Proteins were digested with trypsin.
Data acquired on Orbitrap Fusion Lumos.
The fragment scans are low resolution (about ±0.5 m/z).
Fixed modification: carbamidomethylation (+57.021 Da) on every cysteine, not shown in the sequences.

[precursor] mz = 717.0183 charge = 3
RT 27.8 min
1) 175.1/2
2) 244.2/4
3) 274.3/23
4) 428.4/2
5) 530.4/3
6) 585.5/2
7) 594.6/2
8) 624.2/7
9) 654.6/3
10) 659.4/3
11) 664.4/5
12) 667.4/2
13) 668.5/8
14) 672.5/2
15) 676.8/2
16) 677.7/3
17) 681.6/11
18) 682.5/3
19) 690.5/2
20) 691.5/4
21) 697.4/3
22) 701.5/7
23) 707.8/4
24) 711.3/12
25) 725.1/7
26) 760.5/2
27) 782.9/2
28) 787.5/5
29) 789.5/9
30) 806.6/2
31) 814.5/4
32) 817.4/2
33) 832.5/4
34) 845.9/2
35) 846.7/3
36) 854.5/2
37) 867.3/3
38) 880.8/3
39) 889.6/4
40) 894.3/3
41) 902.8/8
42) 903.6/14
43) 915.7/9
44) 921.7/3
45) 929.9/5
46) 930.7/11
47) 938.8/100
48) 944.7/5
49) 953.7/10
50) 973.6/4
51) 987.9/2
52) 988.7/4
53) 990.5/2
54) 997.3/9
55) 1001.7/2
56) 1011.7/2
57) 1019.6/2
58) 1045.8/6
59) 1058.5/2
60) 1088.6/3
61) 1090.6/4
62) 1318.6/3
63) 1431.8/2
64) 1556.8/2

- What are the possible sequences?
  RYPGGQEDRFEIPSQDVR (0.99)

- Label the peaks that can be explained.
  938.8: b16(2+)
274.3: y2
903.6: b8
711.3: p-H2O(3+)
681.6: y11(2+)
915.7: y16(2+)
997.3: y17(2+)
668.5: b11(2+)
701.5: y6
624.2: y10(2+)
725.1: b12(2+)
814.5: y7
1090.6: y9
530.4: b9(2+)
867.3: y15(2+)
1318.6: b11-NH3
1431.8: b12-NH3
175.1: y1

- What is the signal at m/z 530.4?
  mz=530.4; ion=b9(2+); description=the first 9 residues (RYPGGQEDR), charge 2+

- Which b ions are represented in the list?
  b8, b9, b11, b12 and b16.

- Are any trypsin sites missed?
  The number of missed sites is 2: after R1 and R9.